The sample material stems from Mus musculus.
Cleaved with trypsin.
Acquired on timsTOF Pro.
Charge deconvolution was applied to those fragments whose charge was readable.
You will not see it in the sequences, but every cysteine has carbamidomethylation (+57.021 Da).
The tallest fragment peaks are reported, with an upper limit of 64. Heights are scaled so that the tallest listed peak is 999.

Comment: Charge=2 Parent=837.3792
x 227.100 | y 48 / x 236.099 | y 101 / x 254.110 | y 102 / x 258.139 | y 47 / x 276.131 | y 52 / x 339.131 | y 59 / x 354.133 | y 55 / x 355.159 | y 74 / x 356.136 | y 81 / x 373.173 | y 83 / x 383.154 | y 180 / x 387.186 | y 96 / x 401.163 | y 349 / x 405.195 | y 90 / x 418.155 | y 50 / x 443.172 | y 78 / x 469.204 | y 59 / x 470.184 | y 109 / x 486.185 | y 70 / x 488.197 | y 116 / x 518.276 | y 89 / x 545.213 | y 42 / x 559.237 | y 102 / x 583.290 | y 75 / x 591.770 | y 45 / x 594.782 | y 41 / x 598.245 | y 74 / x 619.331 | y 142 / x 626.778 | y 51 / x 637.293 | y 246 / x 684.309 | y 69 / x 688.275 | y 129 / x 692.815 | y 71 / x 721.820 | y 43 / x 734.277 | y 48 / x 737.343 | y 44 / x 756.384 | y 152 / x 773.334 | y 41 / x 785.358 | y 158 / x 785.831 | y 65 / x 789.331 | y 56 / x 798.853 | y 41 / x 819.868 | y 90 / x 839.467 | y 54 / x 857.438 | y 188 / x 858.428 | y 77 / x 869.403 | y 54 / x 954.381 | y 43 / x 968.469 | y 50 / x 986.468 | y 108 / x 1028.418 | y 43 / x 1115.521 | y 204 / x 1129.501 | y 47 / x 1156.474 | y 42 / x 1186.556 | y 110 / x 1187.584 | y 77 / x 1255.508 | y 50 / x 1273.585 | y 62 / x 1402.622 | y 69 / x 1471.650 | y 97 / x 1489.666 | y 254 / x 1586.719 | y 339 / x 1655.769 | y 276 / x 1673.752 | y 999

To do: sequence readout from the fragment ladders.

The 2+ precursor ion, m/z 837.3792, has neutral mass 1672.744 Da.

Reading the y ions from the C-terminus, with water plus a proton (19.018) as the start:
y? 405.195: +386.177 = a gap that this step does not resolve
y? 518.276: +113.081 = L/I
y? 619.331: +101.055 = T
y? 756.384: +137.053 = H
y? 857.438: +101.054 = T
y? 986.468: +129.030 = E
y? 1115.521: +129.053 = E
y? 1186.556: +71.035 = A
y? 1273.585: +87.029 = S
y? 1402.622: +129.037 = E
y? 1489.666: +87.044 = S
y? 1586.719: +97.053 = P
Step from the last y ion to MH+: 87.03 = S

Take a proton (1.007) as the start and read the b series from the N-terminus:
b? 401.163: +400.156 = a gap that this step does not resolve
b? 488.197: +87.034 = S
b? 559.237: +71.040 = A
b? 688.275: +129.038 = E
b? 1156.474: +468.199 = a gap that this step does not resolve

The steps fix SPSESAEETHTL[gap 386.177], where a mass stands for residues that they leave open. L is written for L/I.

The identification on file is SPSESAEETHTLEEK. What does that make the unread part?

EEK weighs 386.180, for the gap of 386.177.
The whole peptide comes to 1672.743 Da, against 1672.744 measured.

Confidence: almost certain
Ions assigned:
* 1673.752 = precursor
* 401.163 = b(4)
* 1586.719 = y(14)
* 1489.666 = y(13)
* 637.293 = y(11)++
* 1115.521 = y(9)
* 857.438 = y(7)
* 383.154 = b(4)-H2O
* 785.358 = y(14)-NH3++
* 756.384 = y(6)
* 619.331 = y(5)
* 688.275 = b(7)
* 488.197 = b(5)
* 1186.556 = y(10)
* 470.184 = b(5)-H2O
* 986.468 = y(8)
* 559.237 = b(6)
* 254.110 = b(3)-H2O
* 1471.650 = y(13)-H2O
* 387.186 = y(3)-H2O
* 405.195 = y(3)
* 518.276 = y(4)
* 373.173 = a(4)
* 692.815 = y(12)-H2O++
* 1402.622 = y(12)
* 1273.585 = y(11)
* 469.204 = int. ETHT
* 968.469 = y(8)-H2O
* 1156.474 = b(11)